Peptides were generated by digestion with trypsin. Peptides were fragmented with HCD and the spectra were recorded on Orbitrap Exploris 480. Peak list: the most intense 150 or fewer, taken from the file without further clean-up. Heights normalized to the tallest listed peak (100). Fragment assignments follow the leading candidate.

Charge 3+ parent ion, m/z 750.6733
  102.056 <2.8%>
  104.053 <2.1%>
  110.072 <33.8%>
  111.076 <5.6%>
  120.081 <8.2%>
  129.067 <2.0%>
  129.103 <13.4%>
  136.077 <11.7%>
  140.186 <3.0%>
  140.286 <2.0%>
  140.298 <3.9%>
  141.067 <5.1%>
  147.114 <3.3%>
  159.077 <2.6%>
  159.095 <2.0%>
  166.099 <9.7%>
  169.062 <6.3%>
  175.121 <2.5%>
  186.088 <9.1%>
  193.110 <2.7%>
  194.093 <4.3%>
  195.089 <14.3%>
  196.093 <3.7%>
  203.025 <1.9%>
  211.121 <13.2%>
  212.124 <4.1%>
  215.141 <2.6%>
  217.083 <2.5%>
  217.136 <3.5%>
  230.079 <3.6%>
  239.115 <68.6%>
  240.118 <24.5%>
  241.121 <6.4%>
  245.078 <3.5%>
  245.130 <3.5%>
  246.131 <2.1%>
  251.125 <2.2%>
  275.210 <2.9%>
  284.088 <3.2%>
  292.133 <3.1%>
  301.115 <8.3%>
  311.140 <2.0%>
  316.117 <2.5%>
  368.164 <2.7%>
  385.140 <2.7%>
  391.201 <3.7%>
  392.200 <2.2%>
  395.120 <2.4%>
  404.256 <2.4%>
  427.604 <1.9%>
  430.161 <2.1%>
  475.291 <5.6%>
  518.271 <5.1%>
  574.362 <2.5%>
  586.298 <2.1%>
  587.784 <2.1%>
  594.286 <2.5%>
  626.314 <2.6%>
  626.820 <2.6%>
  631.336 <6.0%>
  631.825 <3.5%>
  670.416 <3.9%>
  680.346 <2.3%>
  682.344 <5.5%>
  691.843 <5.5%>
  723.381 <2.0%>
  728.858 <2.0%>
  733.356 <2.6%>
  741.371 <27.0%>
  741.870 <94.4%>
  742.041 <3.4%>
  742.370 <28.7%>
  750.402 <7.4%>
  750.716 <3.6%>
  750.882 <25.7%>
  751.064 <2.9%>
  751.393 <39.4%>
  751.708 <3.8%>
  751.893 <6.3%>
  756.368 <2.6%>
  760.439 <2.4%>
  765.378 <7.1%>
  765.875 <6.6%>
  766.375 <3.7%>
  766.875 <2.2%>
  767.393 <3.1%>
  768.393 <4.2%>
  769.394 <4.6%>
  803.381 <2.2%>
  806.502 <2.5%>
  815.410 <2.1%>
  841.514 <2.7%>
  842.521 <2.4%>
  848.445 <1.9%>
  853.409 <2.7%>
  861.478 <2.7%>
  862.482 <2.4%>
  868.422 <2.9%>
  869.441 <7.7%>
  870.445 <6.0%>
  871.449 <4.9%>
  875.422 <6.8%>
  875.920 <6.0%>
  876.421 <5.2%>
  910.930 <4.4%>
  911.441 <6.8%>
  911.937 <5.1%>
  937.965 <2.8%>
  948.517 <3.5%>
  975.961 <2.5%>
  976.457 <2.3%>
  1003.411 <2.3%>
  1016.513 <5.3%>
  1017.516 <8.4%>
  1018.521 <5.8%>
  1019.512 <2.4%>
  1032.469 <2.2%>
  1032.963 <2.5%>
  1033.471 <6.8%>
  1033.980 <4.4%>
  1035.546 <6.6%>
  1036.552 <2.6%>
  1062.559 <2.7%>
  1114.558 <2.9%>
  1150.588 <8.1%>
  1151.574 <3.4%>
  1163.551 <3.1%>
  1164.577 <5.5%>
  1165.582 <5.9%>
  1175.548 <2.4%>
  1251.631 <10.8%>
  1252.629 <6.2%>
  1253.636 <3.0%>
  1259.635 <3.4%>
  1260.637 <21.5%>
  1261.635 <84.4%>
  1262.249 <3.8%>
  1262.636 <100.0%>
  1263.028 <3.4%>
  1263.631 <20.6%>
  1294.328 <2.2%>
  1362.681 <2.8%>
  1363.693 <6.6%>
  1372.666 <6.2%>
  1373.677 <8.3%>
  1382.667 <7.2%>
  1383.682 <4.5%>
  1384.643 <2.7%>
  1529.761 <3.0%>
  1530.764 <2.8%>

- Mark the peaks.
  147.114 -> y1 | 275.210 -> y2 | 404.256 -> y3 | 475.291 -> y4 | 574.362 -> y5 | 760.439 -> y6 | 861.478 -> y7 | 948.517 -> y8 | 1035.546 -> y9 | 518.271 -> y9++ | 1150.588 -> y10 | 1251.631 -> y11 | 626.314 -> y11++ | 1382.667 -> y12 | 691.843 -> y12++ | 1529.761 -> y13 | 765.378 -> y13++ | 875.422 -> y15++ | 910.930 -> y16++ | 186.088 -> b2 | 301.115 -> b3 | 430.161 -> b4 | 129.103 -> y1-H2O | 1017.516 -> y9-H2O | 756.368 -> y13-H2O++ | 169.062 -> b2-NH3 | 284.088 -> b3-NH3 | 102.056 -> imm. E | 104.053 -> imm. M | 120.081 -> imm. F | 136.077 -> imm. Y | 159.095 -> imm. W | 626.820 -> y11++ isotope | 765.875 -> y13++ isotope | 766.375 -> y13++ 2nd isotope | 766.875 -> y13++ 3rd isotope | 862.482 -> y7 isotope | 875.920 -> y15++ isotope | 876.421 -> y15++ 2nd isotope | 1018.521 -> y9-H2O isotope | 1036.552 -> y9 isotope | 1252.629 -> y11 isotope | 1253.636 -> y11 2nd isotope | 1383.682 -> y12 isotope | 1530.764 -> y13 isotope

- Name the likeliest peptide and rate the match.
  * ANDEAGYFMTDSSTWVAEKK (prob. 0.90)